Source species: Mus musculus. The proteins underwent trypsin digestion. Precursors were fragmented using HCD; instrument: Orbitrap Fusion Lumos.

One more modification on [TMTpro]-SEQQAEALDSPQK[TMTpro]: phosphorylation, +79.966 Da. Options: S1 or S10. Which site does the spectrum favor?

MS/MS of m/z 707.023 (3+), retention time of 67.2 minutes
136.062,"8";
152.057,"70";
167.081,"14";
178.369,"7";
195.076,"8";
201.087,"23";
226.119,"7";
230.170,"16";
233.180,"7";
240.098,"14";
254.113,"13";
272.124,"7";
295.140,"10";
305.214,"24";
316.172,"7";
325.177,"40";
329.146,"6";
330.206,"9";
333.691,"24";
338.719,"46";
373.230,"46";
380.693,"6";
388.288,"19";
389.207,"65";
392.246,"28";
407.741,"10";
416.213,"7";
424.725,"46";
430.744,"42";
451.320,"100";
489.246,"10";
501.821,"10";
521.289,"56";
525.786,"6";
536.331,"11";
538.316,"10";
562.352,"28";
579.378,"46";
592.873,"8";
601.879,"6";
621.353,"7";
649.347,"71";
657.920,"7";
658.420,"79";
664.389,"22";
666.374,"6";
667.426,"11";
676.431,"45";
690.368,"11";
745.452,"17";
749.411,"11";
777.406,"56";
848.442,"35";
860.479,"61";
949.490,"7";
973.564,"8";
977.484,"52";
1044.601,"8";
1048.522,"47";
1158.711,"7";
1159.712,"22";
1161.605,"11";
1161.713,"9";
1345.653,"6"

site: S10 | peptide: [TMTpro]-SEQQAEALDS[Phospho]PQK[TMTpro]. Localization to S10 is in line with b2 at 521.289, b3 at 649.347 and b4 at 777.406; localization to S1 is not.

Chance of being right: 99%
Peak assignments:
451.32,y1
579.38,y2
676.43,y3
338.72,y3++
392.25,b1
521.29,b2
649.35,b3
777.41,b4
848.44,b5
977.48,b6
1048.52,b7
1161.61,b8
562.35,y2-NH3
658.42,y3-H2O
330.21,y3-NH3++
745.45,y4-H3PO4
373.23,y4-H3PO4++
860.48,y5-H3PO4
430.74,y5-H3PO4++
973.56,y6-H3PO4
1044.60,y7-H3PO4
1345.65,b10-H3PO4
621.35,a3
749.41,a4
949.49,a6
201.09,AE internal
226.12,PQ internal
254.11,AEA-H2O internal
272.12,AEA internal
329.15,QAE internal
305.21,whole tag